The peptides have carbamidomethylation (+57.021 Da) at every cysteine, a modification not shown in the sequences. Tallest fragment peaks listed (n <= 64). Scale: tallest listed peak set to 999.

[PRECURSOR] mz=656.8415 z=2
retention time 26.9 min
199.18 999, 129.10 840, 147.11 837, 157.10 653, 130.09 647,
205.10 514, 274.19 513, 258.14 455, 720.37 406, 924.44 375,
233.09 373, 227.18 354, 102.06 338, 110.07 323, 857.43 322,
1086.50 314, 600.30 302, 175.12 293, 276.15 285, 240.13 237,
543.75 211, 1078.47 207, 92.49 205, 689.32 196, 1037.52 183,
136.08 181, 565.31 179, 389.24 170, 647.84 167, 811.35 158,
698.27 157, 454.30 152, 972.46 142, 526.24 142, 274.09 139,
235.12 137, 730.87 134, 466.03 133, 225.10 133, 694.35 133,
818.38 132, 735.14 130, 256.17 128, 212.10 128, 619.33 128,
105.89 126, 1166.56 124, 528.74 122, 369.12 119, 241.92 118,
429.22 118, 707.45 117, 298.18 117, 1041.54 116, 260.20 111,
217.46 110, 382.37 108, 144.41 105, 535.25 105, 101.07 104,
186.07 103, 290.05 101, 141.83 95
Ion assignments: Imm-E 102.06 | Imm-H 110.07 | y1-H2O 129.10 | y1-NH3 130.09 | y1 147.11 | a2 199.18 | b2 227.18 | y2-H2O 258.14 | y2 276.15 | y3 389.24 | y7++ 429.22 | y9-NH3++ 535.25 | y9++ 543.75 | y10++ 600.30 | y5 619.33 | precursor-H2O++ 647.84 | b6 694.35 | y6 720.37 | y7 857.43 | b8 924.44 | y8 972.46 | b9 1037.52 | y9 1086.50 | b10 1166.56
Candidate peptides:
* LLNDHTTEIEK, very strong, 99%
Modified residues: none | Molecular formula: C56H93N15O21 | Monoisotopic mass: 1311.6670 Da | Matched intensity: 54% | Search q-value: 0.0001 | From protein: Desmoplakin (DSP, A0A671Y523) | Position in protein: 1540-1550 | Order not fixed by the main ion series: T7-E8

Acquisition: Organism of origin: Sparus aurata. Conditions of this sample: material: liver; trial: overcrowding; time: 54 days. Enzymatic digestion was performed using trypsin. Source instrument: Q Exactive.